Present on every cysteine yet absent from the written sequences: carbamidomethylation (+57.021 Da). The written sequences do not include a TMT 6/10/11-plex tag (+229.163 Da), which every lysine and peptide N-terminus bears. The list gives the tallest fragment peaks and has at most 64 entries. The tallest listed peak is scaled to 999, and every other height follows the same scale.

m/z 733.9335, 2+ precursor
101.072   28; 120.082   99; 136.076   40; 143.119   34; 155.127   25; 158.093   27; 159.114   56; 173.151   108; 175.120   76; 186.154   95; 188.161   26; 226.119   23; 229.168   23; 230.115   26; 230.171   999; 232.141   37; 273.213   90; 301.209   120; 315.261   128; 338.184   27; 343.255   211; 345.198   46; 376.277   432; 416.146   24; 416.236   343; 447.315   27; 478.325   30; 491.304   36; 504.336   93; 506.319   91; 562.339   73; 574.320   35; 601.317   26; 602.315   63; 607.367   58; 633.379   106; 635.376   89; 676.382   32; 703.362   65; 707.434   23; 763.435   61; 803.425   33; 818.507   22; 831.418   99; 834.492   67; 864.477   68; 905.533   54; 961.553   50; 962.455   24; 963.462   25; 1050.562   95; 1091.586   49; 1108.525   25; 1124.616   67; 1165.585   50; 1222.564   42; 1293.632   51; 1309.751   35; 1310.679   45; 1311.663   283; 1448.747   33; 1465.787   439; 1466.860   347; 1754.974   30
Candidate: LYTQVAADK, 0.99
Modified residues: only the fixed ones
Precursor mass error: -1.5 ppm
Matched intensity: 47%
Bond coverage: 7 of 8
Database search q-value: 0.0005
Source protein: Glutathione hydrolase proenzyme (ggt, Q0KCN2)
Position in protein: 211-219
Taxon: Cupriavidus necator
Neutral mass: 1465.852 Da
Ion assignments: whole tag at 230.17; y1+ at 376.28; prec+ at 1466.86; b1+ at 343.26; a1+ at 315.26; y4+ at 633.38; b2+ at 506.32; y3+ at 562.34; y8+ at 1124.62; b5+ at 834.49; b3+ at 607.37; b6+ at 905.53; y7+ at 961.55; b8+ at 1091.59; immonium Y at 136.08; y2+ at 491.30; a2+ at 478.33; immonium Q at 101.07

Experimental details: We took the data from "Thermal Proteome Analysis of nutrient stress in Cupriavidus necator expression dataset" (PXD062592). The origin of the sample is Cupriavidus necator H16. Proteolytic enzyme: trypsin. What were the spectra measured on? Q Exactive. Peaks come from MaxQuant's processed lists, in which most multiply charged fragments are given as 1+.